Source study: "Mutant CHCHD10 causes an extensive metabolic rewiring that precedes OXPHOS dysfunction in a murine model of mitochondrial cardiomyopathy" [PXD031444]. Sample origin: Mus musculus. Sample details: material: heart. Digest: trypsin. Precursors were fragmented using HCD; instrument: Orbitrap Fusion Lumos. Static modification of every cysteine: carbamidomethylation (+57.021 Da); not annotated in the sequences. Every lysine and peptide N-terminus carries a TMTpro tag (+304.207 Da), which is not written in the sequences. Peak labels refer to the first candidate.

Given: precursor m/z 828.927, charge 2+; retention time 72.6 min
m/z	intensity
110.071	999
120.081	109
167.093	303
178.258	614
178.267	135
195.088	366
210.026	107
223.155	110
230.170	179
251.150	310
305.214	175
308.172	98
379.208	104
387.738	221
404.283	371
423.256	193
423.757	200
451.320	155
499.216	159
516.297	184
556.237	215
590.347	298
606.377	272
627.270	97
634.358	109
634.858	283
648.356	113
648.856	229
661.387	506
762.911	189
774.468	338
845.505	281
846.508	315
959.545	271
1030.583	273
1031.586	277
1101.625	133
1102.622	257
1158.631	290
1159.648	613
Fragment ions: 499.216 y4, 556.237 y5 +G, 627.270 y6 +A, 404.283 b1 +V, 590.347 b3 +AD, 661.387 b4 +A, 774.468 b5 +L, 845.505 b6 +A, 959.545 b7 +N, 1030.583 b8 +A, 1101.625 b9 +A, 648.356 b11++ +GH, 167.093 internal-GH-CO, 195.088 internal-GH, 223.155 internal-HL-CO, 251.150 internal-HL, 308.172 internal-GHL, 379.208 internal-AGHL, 110.071 imm(H), 305.214 tag ion, 1031.586 b8 isotope
Sequence: VADALANAAGHLDD, probability 99%
Modifications: only the fixed ones
Elemental formula: C64[13C]7H114N18[15N]2O25
Theoretical neutral mass: 1655.8440 Da
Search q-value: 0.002
Measured neutral mass: 1655.839 Da